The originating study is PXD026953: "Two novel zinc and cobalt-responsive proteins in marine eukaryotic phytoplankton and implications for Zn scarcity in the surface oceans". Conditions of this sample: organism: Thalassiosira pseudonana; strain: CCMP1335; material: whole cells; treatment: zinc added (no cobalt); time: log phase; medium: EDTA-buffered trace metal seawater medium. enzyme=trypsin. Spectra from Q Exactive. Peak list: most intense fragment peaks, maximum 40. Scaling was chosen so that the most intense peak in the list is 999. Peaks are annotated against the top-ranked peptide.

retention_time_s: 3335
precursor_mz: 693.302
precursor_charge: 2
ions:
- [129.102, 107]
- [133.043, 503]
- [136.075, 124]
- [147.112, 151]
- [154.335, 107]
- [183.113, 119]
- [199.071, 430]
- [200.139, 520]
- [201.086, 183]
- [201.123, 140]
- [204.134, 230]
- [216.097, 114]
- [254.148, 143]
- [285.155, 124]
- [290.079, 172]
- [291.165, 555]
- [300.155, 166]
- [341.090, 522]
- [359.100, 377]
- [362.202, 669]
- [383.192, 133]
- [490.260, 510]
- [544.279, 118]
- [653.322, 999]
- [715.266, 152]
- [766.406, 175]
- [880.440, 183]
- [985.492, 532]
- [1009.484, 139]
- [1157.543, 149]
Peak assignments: 129.102 (y1-H2O); 133.043 (imm(C(cam))); 136.075 (imm(Y)); 147.112 (y1); 199.071 (b2-H2O); 204.134 (y2); 216.097 (internal ASG); 290.079 (internal C[+57.0215]E); 291.165 (y3); 359.100 (b3-H2O); 362.202 (y4); 490.260 (y5); 653.322 (y6); 715.266 (b6-H2O); 766.406 (y7); 1009.484 (y9)
Possible peptides:
1. ESC[+57.0215]ENLYQASGK (0.99)
Modifications: carbamidomethylation on C3 | Explained intensity: 63% | Backbone bonds with an ion: 8 of 11 | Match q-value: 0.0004 | Source protein: Uncharacterized protein (THAPSDRAFT_24711, B8CBQ9) | Position in protein: 305-316 | Precursor neutral mass: 1384.589 Da